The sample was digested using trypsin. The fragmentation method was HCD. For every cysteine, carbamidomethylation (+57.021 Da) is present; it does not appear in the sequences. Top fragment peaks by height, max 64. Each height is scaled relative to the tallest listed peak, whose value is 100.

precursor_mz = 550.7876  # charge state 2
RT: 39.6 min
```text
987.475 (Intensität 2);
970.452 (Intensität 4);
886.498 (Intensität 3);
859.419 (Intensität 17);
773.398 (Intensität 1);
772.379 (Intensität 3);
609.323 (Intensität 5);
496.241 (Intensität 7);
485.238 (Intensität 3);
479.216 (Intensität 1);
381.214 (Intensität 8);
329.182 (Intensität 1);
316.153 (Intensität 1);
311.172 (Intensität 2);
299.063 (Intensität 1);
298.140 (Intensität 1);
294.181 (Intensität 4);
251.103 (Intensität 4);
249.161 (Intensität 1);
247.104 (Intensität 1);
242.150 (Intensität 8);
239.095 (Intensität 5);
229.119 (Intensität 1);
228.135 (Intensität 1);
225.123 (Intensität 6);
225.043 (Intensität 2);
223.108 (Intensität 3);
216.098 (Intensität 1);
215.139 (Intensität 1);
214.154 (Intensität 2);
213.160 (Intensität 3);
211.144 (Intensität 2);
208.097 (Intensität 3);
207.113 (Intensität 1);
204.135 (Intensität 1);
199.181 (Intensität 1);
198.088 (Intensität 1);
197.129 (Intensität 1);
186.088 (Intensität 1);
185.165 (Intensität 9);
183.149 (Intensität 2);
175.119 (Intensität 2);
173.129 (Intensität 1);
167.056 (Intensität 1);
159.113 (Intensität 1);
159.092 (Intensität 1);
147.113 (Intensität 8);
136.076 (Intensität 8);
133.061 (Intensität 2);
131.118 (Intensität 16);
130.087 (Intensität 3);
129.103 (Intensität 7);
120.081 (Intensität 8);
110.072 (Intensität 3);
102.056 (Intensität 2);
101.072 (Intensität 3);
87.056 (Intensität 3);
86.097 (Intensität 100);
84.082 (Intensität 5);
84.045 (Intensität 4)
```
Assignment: IQSYIDSFK - firm, 99%
Formula: C51H77N11O16; Calculated monoisotopic mass: 1099.5550 Da; Precursor error: +5.1 ppm; Share of listed intensity explained: 75%; Cleavages seen: 8 of 8; Residues whose order the peaks leave open: none
Peak assignments: 84.045 -> Imm-Q-NH3; 84.082 -> Imm-K-NH3; 86.097 -> Imm-L/I; 101.072 -> Imm-Q; 120.081 -> Imm-F; 129.103 -> y(1)-H2O; 130.087 -> y(1)-NH3; 136.076 -> Imm-Y; 147.113 -> y(1); 198.088 -> internal QS-H2O; 214.154 -> a(2); 216.098 -> internal QS; 223.108 -> internal SY-CO; 225.123 -> b(2)-NH3; 229.119 -> internal ID; 242.150 -> b(2); 251.103 -> internal SY; 294.181 -> y(2); 298.140 -> internal IDS-H2O; 311.172 -> b(3)-H2O; 316.153 -> internal IDS; 329.182 -> b(3); 381.214 -> y(3); 479.216 -> y(4)-NH3; 485.238 -> y(8)-H2O^2; 496.241 -> y(4); 609.323 -> y(5); 859.419 -> y(7); 970.452 -> y(8)-NH3; 987.475 -> y(8)